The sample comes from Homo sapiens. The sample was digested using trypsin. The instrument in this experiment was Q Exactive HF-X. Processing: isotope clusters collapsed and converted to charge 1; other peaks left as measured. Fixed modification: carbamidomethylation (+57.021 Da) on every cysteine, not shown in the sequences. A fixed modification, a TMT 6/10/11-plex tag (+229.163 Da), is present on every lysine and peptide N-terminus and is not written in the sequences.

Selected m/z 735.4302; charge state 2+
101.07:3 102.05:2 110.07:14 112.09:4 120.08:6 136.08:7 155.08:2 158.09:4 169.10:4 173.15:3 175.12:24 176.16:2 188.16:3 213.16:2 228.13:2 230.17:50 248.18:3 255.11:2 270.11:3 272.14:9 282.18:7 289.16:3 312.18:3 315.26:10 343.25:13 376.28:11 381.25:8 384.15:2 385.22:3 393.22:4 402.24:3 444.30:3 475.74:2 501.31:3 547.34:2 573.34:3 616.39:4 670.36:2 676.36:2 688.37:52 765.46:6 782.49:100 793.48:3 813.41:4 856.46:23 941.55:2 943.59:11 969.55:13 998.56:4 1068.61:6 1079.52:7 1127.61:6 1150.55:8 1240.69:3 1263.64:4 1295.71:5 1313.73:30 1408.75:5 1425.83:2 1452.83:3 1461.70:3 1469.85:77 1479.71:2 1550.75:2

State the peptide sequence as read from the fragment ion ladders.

The precursor ion at m/z 735.4302 carries charge 2+, so its neutral mass is 1468.846 Da.

Start at 19.018 (water plus a proton) and follow the y series from the C-terminus:
y1 175.12: +156.10 = R
y2 289.16: +114.04 = N
y3 402.24: +113.08 = L/I
y4 501.31: +99.07 = V
y(n) 782.49: +281.18 = a gap, not read here
y(n) 998.56: +216.07 = a gap that fits D + T, or E + S (order open)
y(n) 1127.61: +129.05 = E
Gap from the last y ion to MH+: 342.24 = L/I with the terminal +229.16

b series, read from the N-terminus, starting from a proton (1.007):
b1 343.25: +342.24 = L/I with the terminal +229.16
b3 573.34: +230.09 = a gap that fits E + T, or M + V (order open)
b4 688.37: +115.03 = D
b6 856.46: +168.09 = a gap that fits A + P (order open)
b7 969.55: +113.09 = L/I
b8 1068.61: +99.06 = V
Remaining mass between the last b ion and MH+ - H2O: 383.23 = a gap, not read here

Between the cleavages of b 573.34 and y 998.56, by the precursor mass: 101.04 = T

Putting the steps together: LETD[168.09]LVLNR. This is not a full sequence. Leu and Ile weigh the same, so both are written L.

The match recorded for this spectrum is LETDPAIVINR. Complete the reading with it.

The gap of 168.09 is PA, calculated 168.090.
The peptide's calculated mass is 1468.845 Da.

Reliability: high
Peak assignments: 102.05 immonium E | 112.09 immonium R-NH3 | 158.09 y1-NH3 | 169.10 int(PA) | 175.12 y1 | 213.16 int(IV) | 228.13 int(IN) | 230.17 whole tag | 272.14 y2-NH3 | 282.18 int(PAI) | 289.16 y2 | 315.26 a1 | 343.25 b1 | 381.25 int(PAIV) | 385.22 y3-NH3 | 402.24 y3 | 444.30 a2 | 501.31 y4 | 573.34 b3 | 670.36 b4-H2O | 688.37 b4 | 765.46 y7-NH3 | 782.49 y7 | 856.46 b6 | 941.55 a7 | 969.55 b7 | 998.56 y9 | 1068.61 b8 | 1127.61 y10 | 1469.85 parent